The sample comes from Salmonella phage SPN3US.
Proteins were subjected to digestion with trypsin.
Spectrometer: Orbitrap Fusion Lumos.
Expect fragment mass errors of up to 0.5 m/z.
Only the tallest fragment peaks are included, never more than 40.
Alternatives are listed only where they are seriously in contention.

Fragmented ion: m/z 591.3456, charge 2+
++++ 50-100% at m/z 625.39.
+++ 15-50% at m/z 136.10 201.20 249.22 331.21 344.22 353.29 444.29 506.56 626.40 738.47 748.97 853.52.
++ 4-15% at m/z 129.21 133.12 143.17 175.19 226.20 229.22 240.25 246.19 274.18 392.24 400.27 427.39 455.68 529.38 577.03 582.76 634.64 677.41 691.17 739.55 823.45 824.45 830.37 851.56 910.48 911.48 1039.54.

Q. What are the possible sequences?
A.
* GLC[Carbamidomethyl]LLPKPQR: 99%

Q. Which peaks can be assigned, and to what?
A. 175.19 is y1, 400.27 is y3, 625.39 is y5, 738.47 is y6, 851.56 is y7, 506.56 is y8++, 331.21 is b3, 444.29 is b4, 143.17 is a2, 529.38 is a5, 626.40 is y5 isotope, 739.55 is y6 isotope

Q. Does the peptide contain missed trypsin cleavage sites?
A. None.